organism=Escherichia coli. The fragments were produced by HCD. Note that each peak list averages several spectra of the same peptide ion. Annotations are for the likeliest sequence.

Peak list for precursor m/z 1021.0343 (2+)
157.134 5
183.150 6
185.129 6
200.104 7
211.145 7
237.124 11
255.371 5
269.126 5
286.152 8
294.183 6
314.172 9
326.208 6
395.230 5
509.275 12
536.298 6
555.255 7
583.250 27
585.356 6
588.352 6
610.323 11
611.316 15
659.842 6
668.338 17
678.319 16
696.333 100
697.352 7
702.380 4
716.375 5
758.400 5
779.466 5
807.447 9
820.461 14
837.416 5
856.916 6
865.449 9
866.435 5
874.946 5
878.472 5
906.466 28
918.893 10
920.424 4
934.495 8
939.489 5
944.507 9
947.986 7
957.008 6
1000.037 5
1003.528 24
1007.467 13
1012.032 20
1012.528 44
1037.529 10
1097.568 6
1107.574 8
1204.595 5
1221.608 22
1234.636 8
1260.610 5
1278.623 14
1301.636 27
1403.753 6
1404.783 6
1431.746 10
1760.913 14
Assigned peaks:
294.183 → y2
395.230 → y3
509.275 → y4
610.323 → y5
820.461 → y7
934.495 → y8
1097.568 → y9
1234.636 → y10
878.472 → y15 2+
286.152 → b2
536.298 → b4
807.447 → b7
944.507 → b8
1107.574 → b9
1221.608 → b10
611.316 → b10 2+
659.842 → b11 2+
1431.746 → b12
716.375 → b12 2+
947.986 → b16 2+
269.126 → b2-NH3
1204.595 → b10-NH3
1301.636 → b11-NH3
758.400 → b13-NH3 2+
865.449 → b15-H2O 2+
939.489 → b16-NH3 2+
779.466 → a7
1403.753 → a12
1012.032 → prec-H2O 2+
1012.528 → prec-NH3 2+
183.150 → internal-PI-CO
211.145 → internal-PI
Proposed peptide: ERHITGLHYNPITNTFK
Confidence in the match: 99%
Mods: none
Theoretical neutral mass: 2040.0541 Da
Bond coverage: 12 of 16
Protein match: Ubiquinone biosynthesis O-methyltransferase (ubiG, P17993)
Position in protein: 208-224
Protein's organism: Escherichia coli